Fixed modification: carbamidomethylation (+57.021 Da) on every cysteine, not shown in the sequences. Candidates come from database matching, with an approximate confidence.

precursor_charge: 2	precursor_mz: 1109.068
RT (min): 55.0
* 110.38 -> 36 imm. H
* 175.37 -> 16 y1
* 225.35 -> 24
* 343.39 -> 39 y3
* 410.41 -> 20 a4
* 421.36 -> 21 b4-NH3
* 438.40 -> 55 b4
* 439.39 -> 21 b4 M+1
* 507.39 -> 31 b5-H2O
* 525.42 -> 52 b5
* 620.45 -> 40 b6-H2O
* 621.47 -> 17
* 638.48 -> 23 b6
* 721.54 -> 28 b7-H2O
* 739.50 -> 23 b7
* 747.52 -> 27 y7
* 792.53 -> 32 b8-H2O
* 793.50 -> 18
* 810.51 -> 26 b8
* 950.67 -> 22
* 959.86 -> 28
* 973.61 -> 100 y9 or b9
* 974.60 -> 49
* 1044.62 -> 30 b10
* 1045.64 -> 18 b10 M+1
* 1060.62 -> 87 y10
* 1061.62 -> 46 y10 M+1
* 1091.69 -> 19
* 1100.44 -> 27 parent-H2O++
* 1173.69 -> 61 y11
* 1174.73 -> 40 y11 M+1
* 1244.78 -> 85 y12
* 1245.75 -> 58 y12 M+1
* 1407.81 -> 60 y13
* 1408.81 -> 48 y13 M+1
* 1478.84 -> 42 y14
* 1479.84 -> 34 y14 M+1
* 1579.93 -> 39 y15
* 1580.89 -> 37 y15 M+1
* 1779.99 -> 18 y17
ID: NSVHSLTAYALSPEFASVPAR
Estimated confidence: 99%
PTMs: none
Elemental formula: C99H153N27O31
Theoretical neutral mass: 2216.1226 Da
Bonds covered: 11 of 20
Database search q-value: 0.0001
Species: Exaiptasia diaphana
Precursor neutral mass: 2216.121 Da

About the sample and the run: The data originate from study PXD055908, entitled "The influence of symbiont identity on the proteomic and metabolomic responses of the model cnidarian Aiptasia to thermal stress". Species of origin: Exaiptasia diaphana. Conditions of this sample: material: host tissue fraction (symbionts removed). Digestion enzyme: trypsin. Instrument: Orbitrap Fusion Lumos (fragmentation by HCD). Fragment tolerance: 0.5 m/z.